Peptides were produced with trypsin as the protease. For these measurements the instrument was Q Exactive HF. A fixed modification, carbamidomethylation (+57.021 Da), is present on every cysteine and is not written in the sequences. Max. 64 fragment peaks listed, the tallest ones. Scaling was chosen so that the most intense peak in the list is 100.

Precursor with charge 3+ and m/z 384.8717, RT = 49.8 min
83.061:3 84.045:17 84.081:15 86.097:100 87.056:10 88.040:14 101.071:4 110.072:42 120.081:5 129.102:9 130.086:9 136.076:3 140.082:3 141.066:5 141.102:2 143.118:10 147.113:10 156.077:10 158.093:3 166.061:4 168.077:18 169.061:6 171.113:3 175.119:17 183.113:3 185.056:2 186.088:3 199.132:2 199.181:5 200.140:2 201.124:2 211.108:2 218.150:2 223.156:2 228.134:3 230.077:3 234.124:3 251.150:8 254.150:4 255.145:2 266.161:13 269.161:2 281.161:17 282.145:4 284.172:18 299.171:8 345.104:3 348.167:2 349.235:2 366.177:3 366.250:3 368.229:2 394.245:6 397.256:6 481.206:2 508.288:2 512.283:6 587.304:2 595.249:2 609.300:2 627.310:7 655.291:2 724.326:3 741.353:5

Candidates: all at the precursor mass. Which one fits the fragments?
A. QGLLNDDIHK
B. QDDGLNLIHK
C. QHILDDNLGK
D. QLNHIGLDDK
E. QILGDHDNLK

Answer: A
The number of matched b and y ions is 9 for A, 4 for B, 1 for C, 1 for D and 2 for E.

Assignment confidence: 99%
Annotation: 84.045 is Imm-Q-NH3, 84.081 is Imm-K-NH3, 86.097 is Imm-L/I, 87.056 is Imm-N, 88.040 is Imm-D, 101.071 is a_1, 110.072 is Imm-H, 129.102 is y_1-H2O, 130.086 is y_1-NH3, 143.118 is internal-GL-CO, 147.113 is y_1, 158.093 is a_2, 168.077 is b_2-H2O, 169.061 is b_2-NH3, 171.113 is internal-GL, 186.088 is b_2, 199.132 is y_3^2, 200.140 is internal-LN-CO, 223.156 is internal-IH-CO, 228.134 is internal-LN, 230.077 is internal-ND, 251.150 is internal-IH, 266.161 is y_2-H2O, 281.161 is b_3-H2O, 282.145 is b_3-NH3, 284.172 is y_2, 299.171 is b_3, 345.104 is internal-NDD, 366.177 is internal-DIH, 394.245 is b_4-H2O, 397.256 is y_3, 481.206 is internal-DDIH, 508.288 is b_5-H2O, 512.283 is y_4, 609.300 is y_5-H2O, 627.310 is y_5, 724.326 is y_6-NH3, 741.353 is y_6